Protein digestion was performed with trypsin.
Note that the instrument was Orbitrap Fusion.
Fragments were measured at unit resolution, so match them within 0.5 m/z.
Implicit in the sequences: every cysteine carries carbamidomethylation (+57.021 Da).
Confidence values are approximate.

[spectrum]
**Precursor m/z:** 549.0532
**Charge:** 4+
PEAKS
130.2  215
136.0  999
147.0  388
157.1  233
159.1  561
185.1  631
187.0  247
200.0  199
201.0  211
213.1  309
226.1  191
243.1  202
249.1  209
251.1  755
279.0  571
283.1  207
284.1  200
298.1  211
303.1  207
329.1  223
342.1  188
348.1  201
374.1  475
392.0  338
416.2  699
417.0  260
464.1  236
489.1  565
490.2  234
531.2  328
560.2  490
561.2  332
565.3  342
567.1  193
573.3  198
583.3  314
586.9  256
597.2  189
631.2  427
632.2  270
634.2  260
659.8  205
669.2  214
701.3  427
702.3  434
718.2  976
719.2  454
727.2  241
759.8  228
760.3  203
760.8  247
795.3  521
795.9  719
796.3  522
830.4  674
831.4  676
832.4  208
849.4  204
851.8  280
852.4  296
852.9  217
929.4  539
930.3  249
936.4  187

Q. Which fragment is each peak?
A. 147.0: y1 +K, 303.1: y2 +R, 416.2: y3 +L, 531.2: y4 +D, 701.3: y6 +GI, 830.4: y7 +E, 929.4: y8 +V, 659.8: y11²⁺ +FNK, 759.8: y13²⁺ +AE, 795.9: y14²⁺ +A, 852.4: y15²⁺ +L, 213.1: b2 +IV, 185.1: a2, 136.0: Y immonium, 930.3: y8 13C

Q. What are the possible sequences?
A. IVDYLAAEFNKVEGIDLRK [high]